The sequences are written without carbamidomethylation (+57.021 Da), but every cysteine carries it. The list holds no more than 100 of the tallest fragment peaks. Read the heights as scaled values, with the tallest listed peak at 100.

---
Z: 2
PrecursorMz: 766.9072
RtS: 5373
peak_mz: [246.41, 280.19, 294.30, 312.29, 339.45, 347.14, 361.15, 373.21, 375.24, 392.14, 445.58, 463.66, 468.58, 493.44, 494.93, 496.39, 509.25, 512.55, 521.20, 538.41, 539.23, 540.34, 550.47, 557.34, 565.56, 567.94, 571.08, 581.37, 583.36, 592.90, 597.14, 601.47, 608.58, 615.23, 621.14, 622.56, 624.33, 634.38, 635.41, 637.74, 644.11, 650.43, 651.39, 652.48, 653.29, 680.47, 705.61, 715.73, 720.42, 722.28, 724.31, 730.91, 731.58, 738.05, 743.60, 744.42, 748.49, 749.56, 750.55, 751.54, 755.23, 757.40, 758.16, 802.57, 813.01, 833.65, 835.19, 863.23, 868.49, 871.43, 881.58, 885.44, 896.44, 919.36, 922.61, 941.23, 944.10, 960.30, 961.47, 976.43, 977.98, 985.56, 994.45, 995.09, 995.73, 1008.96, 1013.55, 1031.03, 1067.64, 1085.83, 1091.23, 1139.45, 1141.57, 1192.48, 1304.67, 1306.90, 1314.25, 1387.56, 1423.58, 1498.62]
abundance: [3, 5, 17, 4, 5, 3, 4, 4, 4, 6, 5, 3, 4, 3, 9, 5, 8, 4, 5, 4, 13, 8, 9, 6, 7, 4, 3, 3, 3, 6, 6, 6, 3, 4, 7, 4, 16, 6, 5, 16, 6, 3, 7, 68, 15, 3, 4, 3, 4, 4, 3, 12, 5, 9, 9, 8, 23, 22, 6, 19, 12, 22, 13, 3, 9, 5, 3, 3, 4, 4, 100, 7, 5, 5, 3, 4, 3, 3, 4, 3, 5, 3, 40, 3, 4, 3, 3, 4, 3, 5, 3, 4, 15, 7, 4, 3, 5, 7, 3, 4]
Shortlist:
1) DIYFLPFQDQLK(+6.02), confident, 99%
Precursor mass error: -1.3 ppm; Matched intensity: 37%; Bond coverage: 7 of 11; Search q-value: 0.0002; Observed mass: 1531.800 Da
Fragment annotation: b3 at 392.14 | y4 at 509.25 | b4-H2O at 521.20 | b4 at 539.23 | a5 at 624.33 | b5-H2O at 634.38 | b5 at 652.48 | b5 M+1 at 653.29 | y7 at 881.58 | b7 at 896.44 | y8 at 994.45 | b9 at 1139.45 | y9 at 1141.57 | y10 at 1304.67

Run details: This one is from Mus musculus. Recorded for this sample: strain: TtT/GF; material: cultured cells; silac mix: vehicle (light) and SB431542 TGFβ receptor I inhibitor (heavy); fraction: fraction 2. The enzyme used for digestion was trypsin. Recorded on LTQ Orbitrap. Low-resolution MS/MS; allow 0.5 m/z on fragment masses.